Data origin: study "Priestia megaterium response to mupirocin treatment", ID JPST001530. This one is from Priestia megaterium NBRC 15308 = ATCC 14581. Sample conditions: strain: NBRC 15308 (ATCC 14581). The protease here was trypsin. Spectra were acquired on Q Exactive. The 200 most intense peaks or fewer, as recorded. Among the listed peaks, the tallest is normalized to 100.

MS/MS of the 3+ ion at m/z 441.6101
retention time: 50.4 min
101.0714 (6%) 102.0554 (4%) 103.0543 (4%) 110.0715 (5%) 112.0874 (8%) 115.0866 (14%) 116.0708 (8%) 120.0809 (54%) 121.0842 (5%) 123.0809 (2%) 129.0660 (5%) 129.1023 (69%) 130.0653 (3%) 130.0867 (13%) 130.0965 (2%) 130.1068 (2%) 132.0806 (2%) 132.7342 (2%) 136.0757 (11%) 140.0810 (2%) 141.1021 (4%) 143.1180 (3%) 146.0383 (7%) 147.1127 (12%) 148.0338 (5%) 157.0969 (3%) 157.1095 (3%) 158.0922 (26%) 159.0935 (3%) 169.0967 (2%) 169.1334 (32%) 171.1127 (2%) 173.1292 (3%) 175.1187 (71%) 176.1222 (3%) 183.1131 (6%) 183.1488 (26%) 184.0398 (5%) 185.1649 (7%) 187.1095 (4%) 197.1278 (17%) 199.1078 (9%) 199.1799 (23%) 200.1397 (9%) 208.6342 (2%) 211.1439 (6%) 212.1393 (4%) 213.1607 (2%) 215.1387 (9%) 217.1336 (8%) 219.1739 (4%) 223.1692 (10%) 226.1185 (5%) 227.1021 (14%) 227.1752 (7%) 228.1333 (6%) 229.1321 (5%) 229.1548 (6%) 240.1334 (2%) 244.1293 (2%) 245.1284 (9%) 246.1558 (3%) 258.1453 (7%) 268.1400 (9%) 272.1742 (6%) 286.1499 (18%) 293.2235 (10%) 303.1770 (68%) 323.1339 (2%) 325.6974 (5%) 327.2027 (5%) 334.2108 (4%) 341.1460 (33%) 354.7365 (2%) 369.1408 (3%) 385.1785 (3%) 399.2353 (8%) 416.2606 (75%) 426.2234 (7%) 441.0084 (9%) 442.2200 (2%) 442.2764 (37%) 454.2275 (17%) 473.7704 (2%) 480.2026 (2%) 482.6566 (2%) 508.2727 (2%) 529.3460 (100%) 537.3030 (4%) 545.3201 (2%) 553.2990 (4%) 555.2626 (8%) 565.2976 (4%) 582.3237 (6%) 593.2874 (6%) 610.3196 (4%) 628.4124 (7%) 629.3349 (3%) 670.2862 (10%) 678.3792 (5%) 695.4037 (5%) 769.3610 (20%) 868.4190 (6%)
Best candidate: IKPENLVIIGAR [very high, 98%]
Modifications: none; Elemental formula: C60H107N17O16; Calculated mass: 1321.8082 Da; Error: +0.2 ppm; Explained intensity: 42%; Backbone bonds with an ion: 7 of 11; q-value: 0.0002
Peaks accounted for: [(175.1187, "y1"), (246.1558, "y2"), (303.1770, "y3"), (416.2606, "y4"), (208.6342, "y4 2+"), (529.3460, "y5"), (628.4124, "y6"), (582.3237, "b5"), (695.4037, "b6"), (157.1095, "y1-H2O"), (158.0922, "y1-NH3"), (229.1321, "y2-NH3"), (286.1499, "y3-NH3"), (399.2353, "y4-NH3"), (565.2976, "b5-NH3"), (678.3792, "b6-NH3"), (323.1339, "internal PEN-H2O"), (327.2027, "internal NLV"), (341.1460, "internal PEN"), (454.2275, "internal PENL"), (553.2990, "internal PENLV"), (102.0554, "immonium E"), (112.0874, "immonium R-NH3"), (159.0935, "y1-NH3 13C"), (176.1222, "y1 13C")]